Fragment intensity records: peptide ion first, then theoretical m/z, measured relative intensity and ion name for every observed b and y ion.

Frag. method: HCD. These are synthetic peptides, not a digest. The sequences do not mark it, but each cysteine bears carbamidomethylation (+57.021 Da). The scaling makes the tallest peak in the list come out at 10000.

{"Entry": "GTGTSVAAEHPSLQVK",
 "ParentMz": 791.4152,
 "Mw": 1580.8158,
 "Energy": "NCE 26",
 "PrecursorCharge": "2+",
 "peaks": {"1435.718": [800, "b(15)"], "1336.649": [1100, "b(14)"], "1265.685": [1801, "y(12)"], "1208.591": [800, "b(13)"], "1178.653": [2200, "y(11)"], "1095.506": [200, "b(12)"], "1079.584": [10000, "y(10)"], "1008.547": [7598, "y(9)"], "937.510": [4099, "y(8)"], "911.422": [4900, "b(10)"], "808.468": [5698, "y(7)"], "774.363": [1200, "b(9)"], "718.362": [300, "b(15)^2"], "712.381": [3301, "y(14)^2"], "683.870": [1200, "y(13)^2"], "671.409": [8901, "y(6)"], "668.828": [500, "b(14)^2"], "645.320": [200, "b(8)"], "633.346": [2600, "y(12)^2"], "589.830": [1200, "y(11)^2"], "574.356": [300, "y(5)"], "574.283": [300, "b(7)"], "540.296": [800, "y(10)^2"], "503.246": [1000, "b(6)"], "487.324": [200, "y(4)"], "404.178": [200, "b(5)"], "374.240": [1100, "y(3)"], "317.146": [1000, "b(4)"], "246.181": [1801, "y(2)"], "159.076": [300, "b(2)"], "147.113": [1200, "y(1)"]}}

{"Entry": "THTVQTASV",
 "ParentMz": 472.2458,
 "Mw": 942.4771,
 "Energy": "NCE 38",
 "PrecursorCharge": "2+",
 "peaks": {"739.373": [400, "b(7)"], "668.336": [1500, "b(6)"], "567.289": [2700, "b(5)"], "439.230": [3401, "b(4)"], "340.162": [5098, "b(3)"], "284.148": [500, "b(5)^2"], "239.114": [10000, "b(2)"], "205.118": [8799, "y(2)"], "118.086": [5601, "y(1)"]}}

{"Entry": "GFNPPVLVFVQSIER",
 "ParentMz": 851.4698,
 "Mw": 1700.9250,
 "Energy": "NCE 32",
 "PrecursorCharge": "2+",
 "peaks": {"1497.842": [100, "y(13)"], "1383.799": [1700, "y(12)"], "1286.747": [3201, "y(11)"], "1189.694": [900, "y(10)"], "1090.625": [2300, "y(9)"], "977.541": [2000, "y(8)"], "878.473": [2700, "y(7)"], "824.466": [100, "b(8)"], "731.405": [800, "y(6)"], "725.398": [200, "b(7)"], "692.403": [10000, "y(12)^2"], "643.877": [500, "y(11)^2"], "632.336": [500, "y(5)"], "612.314": [100, "b(6)"], "504.278": [500, "y(4)"], "416.193": [200, "b(4)"], "319.140": [700, "b(3)"], "304.162": [100, "y(2)"], "205.097": [700, "b(2)"], "175.119": [400, "y(1)"]}}

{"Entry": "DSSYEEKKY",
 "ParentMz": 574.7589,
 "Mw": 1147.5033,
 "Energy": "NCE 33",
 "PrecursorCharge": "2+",
 "peaks": {"967.437": [1600, "b(8)"], "946.452": [7100, "y(7)"], "859.420": [7202, "y(6)"], "711.247": [500, "b(6)"], "696.356": [10000, "y(5)"], "582.204": [700, "b(5)"], "567.314": [4800, "y(4)"], "517.245": [7402, "y(8)^2"], "484.222": [800, "b(8)^2"], "473.729": [9902, "y(7)^2"], "453.162": [600, "b(4)"], "438.271": [5400, "y(3)"], "430.213": [4199, "y(6)^2"], "348.682": [600, "y(5)^2"], "310.176": [7402, "y(2)"], "290.098": [1899, "b(3)"], "203.066": [6499, "b(2)"], "182.081": [6001, "y(1)"]}}

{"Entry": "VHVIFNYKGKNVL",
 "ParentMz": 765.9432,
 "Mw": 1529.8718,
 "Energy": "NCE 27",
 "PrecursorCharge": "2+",
 "peaks": {"1294.752": [4270, "y(11)"], "1195.683": [4832, "y(10)"], "1082.599": [3484, "y(9)"], "935.531": [1686, "y(8)"], "716.409": [2922, "y(12)^2"], "700.396": [6294, "b(12)^2"], "650.862": [3372, "b(11)^2"], "647.880": [1461, "y(11)^2"], "596.355": [1011, "b(5)"], "449.287": [1686, "b(4)"], "336.203": [7754, "b(3)"], "237.135": [10000, "b(2)"]}}

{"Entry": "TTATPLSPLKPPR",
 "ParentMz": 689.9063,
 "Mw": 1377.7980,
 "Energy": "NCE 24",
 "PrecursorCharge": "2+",
 "peaks": {"1176.710": [800, "y(11)"], "1105.673": [800, "y(10)"], "1010.588": [1100, "b(10)"], "1004.625": [10000, "y(9)"], "907.572": [700, "y(8)"], "882.493": [400, "b(9)"], "794.488": [1300, "y(7)"], "707.456": [2500, "y(6)"], "672.356": [1400, "b(7)"], "639.382": [700, "y(12)^2"], "588.859": [2800, "y(11)^2"], "585.324": [200, "b(6)"], "553.340": [2600, "y(10)^2"], "502.816": [7598, "y(9)^2"], "497.319": [300, "y(4)"], "375.187": [2900, "b(4)"], "369.224": [4299, "y(3)"], "274.140": [1100, "b(3)"], "203.103": [1500, "b(2)"], "175.119": [400, "y(1)"]}}

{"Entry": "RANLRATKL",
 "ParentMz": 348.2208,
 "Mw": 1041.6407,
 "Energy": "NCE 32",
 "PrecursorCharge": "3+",
 "peaks": {"815.510": [282, "y(7)"], "783.458": [845, "b(7)"], "456.280": [10000, "b(8)^2"], "455.272": [3381, "b(4)"], "443.777": [423, "y(8)^2"], "392.233": [8169, "b(7)^2"], "342.188": [3804, "b(3)"], "341.709": [1831, "b(6)^2"], "306.190": [8452, "b(5)^2"], "260.197": [704, "y(2)"], "228.146": [1127, "b(2)"], "132.102": [6479, "y(1)"]}}

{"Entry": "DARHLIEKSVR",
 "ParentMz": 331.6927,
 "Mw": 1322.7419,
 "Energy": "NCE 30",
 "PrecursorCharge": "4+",
 "peaks": {"835.442": [500, "b(7)"], "731.441": [400, "y(6)"], "706.399": [800, "b(6)"], "618.357": [3301, "y(5)"], "593.315": [4099, "b(5)"], "489.314": [2600, "y(4)"], "480.231": [6299, "b(4)"], "422.766": [300, "y(7)^2"], "418.225": [700, "b(7)^2"], "403.579": [200, "y(10)^3"], "366.224": [1200, "y(6)^2"], "361.219": [10000, "y(3)"], "353.703": [700, "b(6)^2"], "350.861": [200, "b(9)^3"], "343.172": [2700, "b(3)"], "327.866": [100, "y(8)^3"], "309.682": [300, "y(5)^2"], "297.161": [1899, "b(5)^2"], "274.187": [5298, "y(2)"], "245.161": [300, "y(4)^2"], "240.619": [1899, "b(4)^2"], "181.113": [500, "y(3)^2"], "175.119": [5498, "y(1)"]}}

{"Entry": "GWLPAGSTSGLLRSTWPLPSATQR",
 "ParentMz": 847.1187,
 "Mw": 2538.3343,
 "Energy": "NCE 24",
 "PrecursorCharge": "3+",
 "peaks": {"1148.624": [337, "y(22)^2"], "1092.082": [10000, "y(21)^2"], "1055.563": [112, "y(9)"], "1043.556": [787, "y(20)^2"], "1008.037": [1236, "y(19)^2"], "979.526": [450, "y(18)^2"], "936.010": [450, "y(17)^2"], "885.487": [337, "y(16)^2"], "869.484": [1124, "y(8)"], "841.970": [225, "y(15)^2"], "835.936": [112, "b(16)^2"], "700.376": [225, "y(12)^2"], "659.347": [899, "y(6)"], "528.285": [225, "y(9)^2"], "435.246": [337, "y(8)^2"], "357.192": [1573, "b(3)"], "330.177": [225, "y(6)^2"], "244.108": [5620, "b(2)"]}}

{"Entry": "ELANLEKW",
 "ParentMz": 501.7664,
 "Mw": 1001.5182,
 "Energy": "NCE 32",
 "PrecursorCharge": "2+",
 "peaks": {"873.483": [600, "y(7)"], "798.436": [4199, "b(7)"], "760.399": [8398, "y(6)"], "689.362": [4900, "y(5)"], "670.341": [100, "b(6)"], "575.319": [4399, "y(4)"], "541.298": [500, "b(5)"], "462.235": [5098, "y(3)"], "437.245": [100, "y(7)^2"], "428.214": [3201, "b(4)"], "380.703": [100, "y(6)^2"], "345.184": [400, "y(5)^2"], "333.192": [10000, "y(2)"], "314.171": [500, "b(3)"], "288.163": [100, "y(4)^2"], "243.134": [4800, "b(2)"], "205.097": [6699, "y(1)"]}}

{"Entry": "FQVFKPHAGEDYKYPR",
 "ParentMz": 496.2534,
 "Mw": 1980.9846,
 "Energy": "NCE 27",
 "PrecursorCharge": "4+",
 "peaks": {"1098.521": [200, "y(9)"], "1027.484": [100, "y(8)"], "804.402": [600, "y(13)^2"], "774.386": [100, "b(13)^2"], "730.868": [1100, "y(12)^2"], "726.393": [100, "y(5)"], "710.338": [200, "b(12)^2"], "666.820": [5200, "y(11)^2"], "628.807": [3401, "b(11)^2"], "618.294": [700, "y(10)^2"], "612.313": [1400, "y(15)^3"], "571.293": [100, "b(10)^2"], "569.626": [10000, "y(14)^3"], "563.330": [500, "y(4)"], "549.764": [700, "y(9)^2"], "536.604": [2300, "y(13)^3"], "514.246": [200, "y(8)^2"], "487.581": [1000, "y(12)^3"], "444.883": [400, "y(11)^3"], "435.235": [2000, "y(3)"], "421.214": [200, "y(6)^2"], "375.203": [600, "b(3)"], "363.700": [6401, "y(5)^2"], "282.169": [400, "y(4)^2"], "276.134": [3501, "b(2)"], "272.172": [500, "y(2)"], "175.119": [100, "y(1)"]}}

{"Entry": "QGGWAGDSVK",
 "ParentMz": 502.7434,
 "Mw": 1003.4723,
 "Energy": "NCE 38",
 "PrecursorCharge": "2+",
 "peaks": {"876.421": [1100, "y(9)"], "819.400": [1300, "y(8)"], "762.378": [700, "y(7)"], "576.299": [10000, "y(6)"], "557.247": [200, "b(6)"], "505.262": [6899, "y(5)"], "448.240": [1000, "y(4)"], "429.188": [100, "b(4)"], "333.213": [4099, "y(3)"], "246.181": [1899, "y(2)"], "243.109": [700, "b(3)"], "186.087": [1000, "b(2)"], "147.113": [5498, "y(1)"]}}

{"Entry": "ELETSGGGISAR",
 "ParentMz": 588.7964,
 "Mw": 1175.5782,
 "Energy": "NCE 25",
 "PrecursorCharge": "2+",
 "peaks": {"934.459": [6499, "y(10)"], "844.405": [100, "b(9)"], "805.416": [8999, "y(9)"], "704.369": [9502, "y(8)"], "617.337": [10000, "y(7)"], "560.315": [2900, "y(6)"], "503.294": [1700, "y(5)"], "473.224": [700, "b(4)"], "467.733": [1100, "y(10)^2"], "446.272": [800, "y(4)"], "403.212": [1300, "y(9)^2"], "372.177": [1899, "b(3)"], "352.688": [400, "y(8)^2"], "333.188": [3501, "y(3)"], "246.156": [700, "y(2)"], "243.134": [3401, "b(2)"], "175.119": [600, "y(1)"]}}

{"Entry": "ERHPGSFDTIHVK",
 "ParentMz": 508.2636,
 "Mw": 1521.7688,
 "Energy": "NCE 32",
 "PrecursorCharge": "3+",
 "peaks": {"1140.543": [2200, "b(10)"], "1027.459": [800, "b(9)"], "1003.521": [1899, "y(9)"], "946.499": [1600, "y(8)"], "926.411": [600, "b(8)"], "859.467": [1899, "y(7)"], "712.399": [4199, "y(6)"], "664.316": [1300, "b(6)"], "639.305": [1700, "b(11)^2"], "619.320": [400, "y(11)^2"], "597.372": [2000, "y(5)"], "577.284": [800, "b(5)"], "570.775": [900, "b(10)^2"], "550.790": [3601, "y(10)^2"], "514.233": [2500, "b(9)^2"], "502.264": [2300, "y(9)^2"], "496.324": [700, "y(4)"], "463.709": [1899, "b(8)^2"], "423.210": [10000, "b(3)"], "406.196": [900, "b(7)^2"], "383.240": [2400, "y(3)"], "332.662": [2000, "b(6)^2"], "289.146": [3000, "b(5)^2"], "286.151": [4299, "b(2)"], "246.181": [3000, "y(2)"], "212.109": [1600, "b(3)^2"], "147.113": [4900, "y(1)"]}}